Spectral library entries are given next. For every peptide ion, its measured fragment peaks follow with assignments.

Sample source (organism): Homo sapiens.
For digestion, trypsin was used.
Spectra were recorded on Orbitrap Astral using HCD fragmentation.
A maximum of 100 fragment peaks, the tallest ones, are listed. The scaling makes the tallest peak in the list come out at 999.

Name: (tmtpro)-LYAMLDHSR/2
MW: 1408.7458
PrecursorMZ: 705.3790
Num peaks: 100
110.0709 245 H immonium
113.0705 30
115.0867 34
168.0851 25
169.1318 34
175.0858 32
175.1180 270 y1
179.0925 45
225.0966 70
230.1697 113
232.1767 98
233.1805 114
244.1449 28
253.0941 30
262.1496 137 y2
304.2324 26
305.2120 139 cleaved tag
323.2226 41
339.1747 22
363.1924 25
364.1730 68
381.1982 33 y3-H2O
382.1829 106 y3-NH3
390.3050 110 a1
392.2201 49
395.2401 28
399.2101 965 y3
417.1847 26
418.2986 283 b1
420.3046 203
426.3057 28
427.1931 25
451.2448 22
454.1836 25
469.2207 25
496.2221 23 y4-H2O
497.2093 86 y4-NH3
508.3007 55
532.3843 81
553.3645 47 a2
560.8074 53
567.2844 31
581.3573 97 b2
584.7870 31
590.4091 25
609.3205 29 b8-H2O²⁺
610.2890 33 y5-NH3
616.0786 37
627.3201 83 y5
633.4520 71
639.3329 33
639.9113 24
649.3453 45
651.3918 25
652.3951 111 b3
655.2914 35
667.5880 38
676.2653 28
677.3840 42
677.4154 38
687.8566 46
693.9315 33
696.3738 115 prec-H2O²⁺
723.3235 27
733.3052 34
741.3307 60 y6-NH3
758.3640 51 y6
773.9490 27
783.4343 76 b4
836.3544 28
904.9299 24
971.4449 23
975.4308 74 y8-NH3
992.4555 216 y8
1011.5488 152 b6
1079.5104 23
1105.5514 65
1177.5769 35
1178.5714 40
1190.5923 34
1197.5503 27
1201.5787 25
1215.5870 38
1219.6190 33
1231.5961 49
1232.6000 113
1234.6053 71
1236.6233 49
1247.6218 31
1248.6135 80
1249.6123 486
1250.6168 999
1252.6042 43
1253.6267 95
1254.6405 177
1255.6342 217
1261.6151 55
1277.6287 49
1279.6262 63
1361.0787 95
Estimated confidence: high

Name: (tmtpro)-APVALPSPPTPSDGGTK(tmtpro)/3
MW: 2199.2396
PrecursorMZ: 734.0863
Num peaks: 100
110.0707 220
167.0800 113
167.1169 96
181.0976 92
183.1127 96
185.0918 194
230.1691 91
231.1720 113
264.1339 81
268.1629 146
292.1272 87
296.1595 171 int(PPT)
300.1171 144 int(PSD)
305.2166 140 cleaved tag
323.2267 202
338.2108 99
348.2540 156 a1
357.1733 107
376.2503 517 b1
381.2474 88 int(PVAL)
388.2864 75
398.1821 74
406.4292 153
417.1655 90
425.7350 92 y6-H2O²⁺
435.7435 77
438.1577 76
444.2448 88
451.3245 260 y1
453.3227 83
483.2661 313 y7²⁺
488.1396 85
521.1915 97
524.0120 153
548.3791 249
549.6234 176
572.3712 284 b3
580.2829 199
595.3417 105
603.3290 122
605.8384 74
608.3221 119
610.3054 101
630.8407 999 y10²⁺
642.4102 100
643.4085 947 b4
648.3284 130
648.3957 71 y4-H2O
651.4293 75
662.4152 160
666.4072 454 y4
679.3309 108
683.7162 158
683.9456 385
684.3797 130
690.8672 110
692.9135 94
702.0417 123
705.3878 122
707.8880 156
710.3779 124
713.7327 214
728.4075 134 prec-NH3³⁺
756.4911 722 b5
765.5251 96
776.7903 119
778.4133 109
782.4308 78
787.4892 147
808.4325 113
809.3385 71
814.9217 96
820.5101 74
838.6489 172
844.4552 132
848.8109 89
853.5472 76 b6
865.5303 74
890.1450 102
891.9384 141
915.4505 127
920.5129 248
941.4355 106
957.0149 137
965.5229 571 y7
968.5387 201
981.4672 73
1006.5568 141
1011.5558 129
1015.6044 74
1019.0549 124
1066.5787 113 y8
1117.9138 74
1156.3481 199
1163.6310 131 y9
1252.6960 78
1260.6760 83 y10
1306.6823 77
1310.7773 166
1317.6445 85
Estimated confidence: high